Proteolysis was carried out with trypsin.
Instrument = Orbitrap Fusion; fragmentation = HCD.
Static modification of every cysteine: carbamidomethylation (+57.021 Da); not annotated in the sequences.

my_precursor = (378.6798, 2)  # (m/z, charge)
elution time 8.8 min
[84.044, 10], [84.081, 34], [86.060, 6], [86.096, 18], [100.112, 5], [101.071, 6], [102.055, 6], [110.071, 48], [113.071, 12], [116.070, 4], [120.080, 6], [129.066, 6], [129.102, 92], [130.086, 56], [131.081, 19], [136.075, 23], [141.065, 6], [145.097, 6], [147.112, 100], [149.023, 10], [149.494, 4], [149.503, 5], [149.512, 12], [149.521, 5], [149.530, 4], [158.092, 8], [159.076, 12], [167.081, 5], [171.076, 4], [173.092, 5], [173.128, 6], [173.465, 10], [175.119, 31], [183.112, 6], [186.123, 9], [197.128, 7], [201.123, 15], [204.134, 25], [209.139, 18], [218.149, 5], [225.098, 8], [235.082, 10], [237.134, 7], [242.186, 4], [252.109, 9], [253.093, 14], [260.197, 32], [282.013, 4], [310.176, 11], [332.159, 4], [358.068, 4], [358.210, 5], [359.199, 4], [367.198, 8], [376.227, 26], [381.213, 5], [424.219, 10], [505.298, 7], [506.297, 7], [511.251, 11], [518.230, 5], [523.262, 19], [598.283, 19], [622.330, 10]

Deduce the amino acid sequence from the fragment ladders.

Converting the precursor at m/z 378.6798 (2+) to neutral mass gives 755.345 Da.

y series, C-terminal end first, starting from the mass of water plus a proton (19.018):
y1 147.112: +128.094 = K
y2 204.134: +57.022 = G
y3 367.198: +163.064 = Y
y4 424.219: +57.021 = G
y5 511.251: +87.032 = S
y6 598.283: +87.032 = S
Step from the final y ion to the whole peptide (MH+): 158.07 = a gap that could be A + S, or G + T

Putting the steps together: [158.07 Da]SSGYGK. This is not a full sequence.

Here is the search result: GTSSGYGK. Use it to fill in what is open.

GT weighs 158.069, for the gap of 158.07.
Its calculated mass is 755.345 Da, and the precursor gives 755.345.

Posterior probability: 99%
Peak identities:
84.08	Imm-K-NH3
129.10	y1-H2O+
130.09	y1-NH3+
131.08	a2+
136.08	Imm-Y
141.07	b2-H2O+
147.11	y1+
159.08	b2+
186.12	y2-H2O+
204.13	y2+
367.20	y3+
424.22	y4+
511.25	y5+
598.28	y6+